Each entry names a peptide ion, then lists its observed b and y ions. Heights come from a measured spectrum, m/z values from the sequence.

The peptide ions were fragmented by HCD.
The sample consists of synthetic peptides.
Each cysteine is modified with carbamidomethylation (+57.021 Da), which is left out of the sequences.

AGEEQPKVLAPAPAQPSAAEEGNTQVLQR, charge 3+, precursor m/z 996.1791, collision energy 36
(129.066,9) = b2
(175.119,30) = y1
(258.108,25) = b3
(303.178,20) = y2
(387.151,20) = b4
(416.262,31) = y3
(512.277,3) = b10²⁺
(515.210,21) = b5
(515.330,19) = y4
(560.803,2) = b11²⁺
(596.322,2) = b12²⁺
(612.262,7) = b6
(643.389,14) = y5
(740.357,7) = b7
(744.436,17) = y6
(750.376,7) = y14²⁺
(839.426,25) = b8
(858.479,14) = y7
(915.501,70) = y8
(952.510,23) = b9
(1023.547,41) = b10
(1044.543,49) = y9
(1120.600,7) = b11
(1173.586,43) = y10
(1191.637,29) = b12
(1244.623,40) = y11
(1315.660,21) = y12
(1359.727,4) = b14
(1402.692,18) = y13
(1487.785,4) = b15
(1499.745,100) = y14
(1627.803,2) = y15
(1698.841,3) = y16

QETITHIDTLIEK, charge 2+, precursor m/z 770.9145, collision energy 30
(147.113,55) = y1
(258.108,47) = b2
(276.155,86) = y2
(359.156,37) = b3
(389.239,35) = y3
(472.240,2) = b4
(484.774,20) = y8²⁺
(502.324,10) = y4
(520.256,12) = b9²⁺
(535.298,29) = y9²⁺
(573.288,4) = b5
(576.798,4) = b10²⁺
(591.840,4) = y10²⁺
(603.371,47) = y5
(642.364,45) = y11²⁺
(697.862,6) = b12²⁺
(706.885,18) = y12²⁺
(710.347,12) = b6
(718.398,43) = y6
(823.431,16) = b7
(831.482,49) = y7
(938.458,14) = b8
(968.541,65) = y8
(1039.505,12) = b9
(1069.589,100) = y9
(1152.589,20) = b10
(1182.673,24) = y10
(1265.674,24) = b11
(1283.721,45) = y11
(1394.716,12) = b12

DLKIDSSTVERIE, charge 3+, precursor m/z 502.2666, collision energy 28
(148.060,24) = y1
(229.118,10) = b2
(261.145,4) = y2
(293.166,2) = b5²⁺
(323.182,13) = y5²⁺
(336.682,1) = b6²⁺
(357.213,5) = b3
(373.706,5) = y6²⁺
(417.246,13) = y3
(470.297,5) = b4
(480.256,2) = b9²⁺
(546.288,100) = y4
(585.324,9) = b5
(622.828,7) = b11²⁺
(638.841,5) = y11²⁺
(645.357,57) = y5
(672.356,10) = b6
(679.370,2) = b12²⁺
(746.404,19) = y6
(759.388,7) = b7
(860.436,8) = b8

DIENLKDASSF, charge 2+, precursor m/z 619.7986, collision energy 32
(166.086,100) = y1
(229.118,38) = b2
(253.118,48) = y2
(340.150,8) = y3
(358.161,11) = b3
(472.204,18) = b4
(585.288,17) = b5
(654.309,35) = y6
(767.393,15) = y7
(828.410,10) = b7
(881.436,22) = y8
(899.447,8) = b8
(1010.479,26) = y9

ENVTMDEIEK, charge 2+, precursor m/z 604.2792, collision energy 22
(147.113,9) = y1
(244.093,30) = b2
(276.155,8) = y2
(343.161,15) = b3
(389.239,3) = y3
(433.202,7) = y7²⁺
(444.209,7) = b4
(482.736,8) = y8²⁺
(518.282,6) = y4
(539.758,2) = y9²⁺
(633.309,43) = y5
(764.349,55) = y6
(865.397,100) = y7
(964.466,27) = y8

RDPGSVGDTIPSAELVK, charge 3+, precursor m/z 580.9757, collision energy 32
(147.113,4) = y1
(246.181,2) = y2
(272.135,9) = b2
(306.659,2) = b6²⁺
(335.169,3) = b7²⁺
(359.265,5) = y3
(372.219,36) = y7²⁺
(392.683,2) = b8²⁺
(426.210,2) = b4
(443.207,16) = b9²⁺
(488.308,2) = y4
(513.242,15) = b5
(559.345,4) = y5
(612.310,17) = b6
(646.377,9) = y6
(669.331,8) = b7
(743.430,100) = y7
(784.358,25) = b8
(856.514,3) = y8
(885.406,34) = b9
(998.490,7) = b10

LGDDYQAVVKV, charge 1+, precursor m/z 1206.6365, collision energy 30
(171.113,8) = b2
(246.181,30) = y2
(286.140,15) = b3
(345.250,15) = y3
(401.167,29) = b4
(444.318,16) = y4
(515.355,35) = y5
(564.230,28) = b5
(643.414,17) = y6
(692.289,51) = b6
(763.326,99) = b7
(806.477,19) = y7
(862.394,100) = b8
(921.504,12) = y8
(961.463,41) = b9

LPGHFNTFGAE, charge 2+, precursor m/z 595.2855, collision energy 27
(148.060,100) = y1
(211.144,4) = b2
(219.098,46) = y2
(276.119,29) = y3
(405.224,8) = b4
(423.187,17) = y4
(457.730,4) = b8²⁺
(486.240,25) = b9²⁺
(521.759,23) = b10²⁺
(524.235,4) = y5
(538.743,27) = y10²⁺
(552.293,8) = b5
(638.278,2) = y6
(666.336,15) = b6
(767.383,15) = b7
(785.346,4) = y7
(914.452,35) = b8
(971.473,42) = b9
(979.427,6) = y9
(1042.510,38) = b10
(1076.480,8) = y10

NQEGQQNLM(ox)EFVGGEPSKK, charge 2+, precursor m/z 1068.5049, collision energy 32
(147.113,6) = y1
(243.109,51) = b2
(275.208,9) = y2
(362.240,8) = y3
(372.151,27) = b3
(429.173,9) = b4
(459.293,100) = y4
(557.231,10) = b5
(645.357,17) = y6
(685.290,8) = b6
(702.378,87) = y7
(799.333,6) = b7
(801.446,33) = y8
(882.933,5) = y16²⁺
(912.417,6) = b8
(947.454,5) = y17²⁺
(948.515,35) = y9
(1011.483,7) = y18²⁺
(1077.557,27) = y10
(1224.593,17) = y11
(1337.677,12) = y12
(1451.720,16) = y13
(1579.778,10) = y14
(1764.859,7) = y16

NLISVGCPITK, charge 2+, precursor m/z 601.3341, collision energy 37
(147.113,3) = y1
(228.134,78) = b2
(248.160,38) = y2
(341.218,29) = b3
(361.245,3) = y3
(458.297,100) = y4
(618.328,10) = y5
(675.349,42) = y6
(774.418,19) = y7
(861.450,62) = y8
(974.534,23) = y9

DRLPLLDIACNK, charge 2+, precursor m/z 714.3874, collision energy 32
(147.113,17) = y1
(261.156,35) = y2
(272.135,12) = b2
(354.724,2) = b6²⁺
(385.219,12) = b3
(412.237,9) = b7²⁺
(421.186,32) = y3
(468.779,7) = b8²⁺
(482.272,2) = b4
(492.223,25) = y4
(504.298,4) = b9²⁺
(522.281,3) = y9²⁺
(578.823,1) = y10²⁺
(584.313,1) = b10²⁺
(595.356,15) = b5
(605.308,33) = y5
(656.874,43) = y11²⁺
(708.440,27) = b6
(720.334,13) = y6
(823.467,100) = b7
(833.419,7) = y7
(936.551,25) = b8
(946.503,2) = y8
(1007.588,39) = b9
(1043.555,12) = y9
(1156.639,4) = y10
(1167.619,20) = b10
(1281.662,11) = b11

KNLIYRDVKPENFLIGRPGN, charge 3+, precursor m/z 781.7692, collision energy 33
(133.061,15) = y1
(243.145,13) = b2
(287.135,33) = y3
(356.229,13) = b3
(437.251,5) = y8²⁺
(443.236,3) = y4
(469.313,8) = b4
(500.258,69) = y5
(501.790,3) = b8²⁺
(565.838,20) = b9²⁺
(607.320,20) = y11²⁺
(613.342,100) = y6
(614.364,28) = b10²⁺
(671.367,8) = y12²⁺
(678.885,12) = b11²⁺
(720.902,5) = y13²⁺
(726.426,76) = y7
(735.907,12) = b12²⁺
(778.415,3) = y14²⁺
(788.478,3) = b6
(809.441,13) = b13²⁺
(856.466,17) = y15²⁺
(865.983,9) = b14²⁺
(873.494,45) = y8
(903.505,42) = b7
(922.525,6) = b15²⁺
(937.997,19) = y16²⁺
(987.537,53) = y9
(994.539,22) = y17²⁺
(1002.573,42) = b8
(1029.086,3) = b17²⁺
(1051.081,28) = y18²⁺
(1108.103,27) = y19²⁺
(1116.580,16) = y10
(1130.668,78) = b9
(1213.632,38) = y11

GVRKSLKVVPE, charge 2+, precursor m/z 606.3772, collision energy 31
(148.060,3) = y1
(245.113,100) = y2
(344.182,8) = y3
(385.256,5) = b7²⁺
(434.790,13) = b8²⁺
(484.324,53) = b9²⁺
(532.851,7) = b10²⁺
(769.504,5) = b7
(868.573,9) = b8
(967.641,49) = b9